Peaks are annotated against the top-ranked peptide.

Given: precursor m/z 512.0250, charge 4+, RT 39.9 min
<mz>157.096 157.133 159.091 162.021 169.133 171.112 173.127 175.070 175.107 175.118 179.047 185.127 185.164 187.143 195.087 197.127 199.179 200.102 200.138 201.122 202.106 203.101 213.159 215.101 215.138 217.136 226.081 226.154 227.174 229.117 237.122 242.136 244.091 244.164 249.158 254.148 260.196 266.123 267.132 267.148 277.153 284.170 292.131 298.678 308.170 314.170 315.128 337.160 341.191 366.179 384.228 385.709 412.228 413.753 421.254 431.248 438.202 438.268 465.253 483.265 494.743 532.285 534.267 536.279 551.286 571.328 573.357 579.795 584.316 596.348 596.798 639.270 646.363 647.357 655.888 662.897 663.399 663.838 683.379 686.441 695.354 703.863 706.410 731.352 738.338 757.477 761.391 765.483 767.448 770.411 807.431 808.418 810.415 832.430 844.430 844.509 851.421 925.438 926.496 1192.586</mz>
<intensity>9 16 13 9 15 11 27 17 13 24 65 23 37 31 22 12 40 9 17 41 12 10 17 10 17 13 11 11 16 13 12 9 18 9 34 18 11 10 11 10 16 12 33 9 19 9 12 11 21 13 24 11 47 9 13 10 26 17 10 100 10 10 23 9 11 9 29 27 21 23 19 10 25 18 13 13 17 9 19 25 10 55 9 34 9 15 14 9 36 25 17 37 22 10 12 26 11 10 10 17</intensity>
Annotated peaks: 200.10 -> b2, 242.14 -> y5(2+), 266.12 -> AGH internal, 284.17 -> y2, 298.68 -> y6(2+), 337.16 -> AAGH internal, 341.19 -> y3, 385.71 -> y8(2+), 412.23 -> y4, 421.25 -> HILG internal, 438.20 -> b8-H2O(2+), 483.27 -> y5, 494.74 -> b9-H2O(2+), 551.29 -> b10-H2O(2+), 579.80 -> b11-H2O(2+), 596.35 -> y6, 639.27 -> b6-H2O, 683.38 -> y7, 738.34 -> b7-H2O, 770.41 -> y8, 808.42 -> b16-H2O(2+), 844.43 -> b17-NH3(2+), 926.50 -> y10
Shortlist:
- QAVENDVHILGVSSLAAGHK 0.90
Calculated monoisotopic mass: 2044.0702 Da
Precursor error: +0.4 ppm
Explained intensity: 25%
Bonds covered: 9 of 19
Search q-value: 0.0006
Order taken from the database: Q1-A2, V3-L10, G11-V12, H19-K20

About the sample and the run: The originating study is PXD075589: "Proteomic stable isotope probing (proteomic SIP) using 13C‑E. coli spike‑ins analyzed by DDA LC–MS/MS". Experimental condition: organism: mouse gut microbiome with Escherichia coli spike-in; material: feces peptides spiked with E. coli peptides; treatment: 13C-labeled E. coli peptide spike-in; dose: 50 atom% 13C. Protease: trypsin. Run on Orbitrap Fusion, fragmented with HCD.